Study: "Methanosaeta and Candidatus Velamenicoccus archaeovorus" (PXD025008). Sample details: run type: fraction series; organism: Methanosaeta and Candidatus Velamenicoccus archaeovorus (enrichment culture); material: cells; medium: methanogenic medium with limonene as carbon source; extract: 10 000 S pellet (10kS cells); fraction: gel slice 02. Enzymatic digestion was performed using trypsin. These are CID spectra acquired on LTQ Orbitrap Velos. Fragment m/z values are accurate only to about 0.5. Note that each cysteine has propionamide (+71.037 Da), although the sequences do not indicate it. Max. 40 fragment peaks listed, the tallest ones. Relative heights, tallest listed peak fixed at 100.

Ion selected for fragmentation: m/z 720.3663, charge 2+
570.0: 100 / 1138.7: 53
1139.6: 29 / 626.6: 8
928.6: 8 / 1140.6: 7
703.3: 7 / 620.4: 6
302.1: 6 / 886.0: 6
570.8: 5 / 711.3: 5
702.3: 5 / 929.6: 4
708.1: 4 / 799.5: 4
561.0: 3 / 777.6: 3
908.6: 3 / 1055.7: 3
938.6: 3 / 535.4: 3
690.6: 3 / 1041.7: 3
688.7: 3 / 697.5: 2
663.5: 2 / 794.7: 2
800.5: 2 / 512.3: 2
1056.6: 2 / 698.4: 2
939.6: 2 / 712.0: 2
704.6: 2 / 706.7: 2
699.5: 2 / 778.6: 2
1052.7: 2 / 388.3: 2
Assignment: MGIPIETYFGPSK
Estimated confidence: firm, 99%
Modifications: none | Elemental formula: C67H102N14O19S | Calculated mass: 1438.7166 Da | Intensity explained: 71% | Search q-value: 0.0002 | Neutral mass: 1438.718 Da | Stretches of unproven order: M1-G2, T7-Y8, G10-K13
Annotated peaks: 302.1 is b(3), 388.3 is y(4), 535.4 is y(5), 570.0 is y(10)++, 626.6 is y(11)++, 799.5 is y(7), 800.5 is y(7) 13C, 928.6 is y(8), 929.6 is y(8) 13C, 1041.7 is y(9), 1052.7 is b(9), 1138.7 is y(10), 1139.6 is y(10) 13C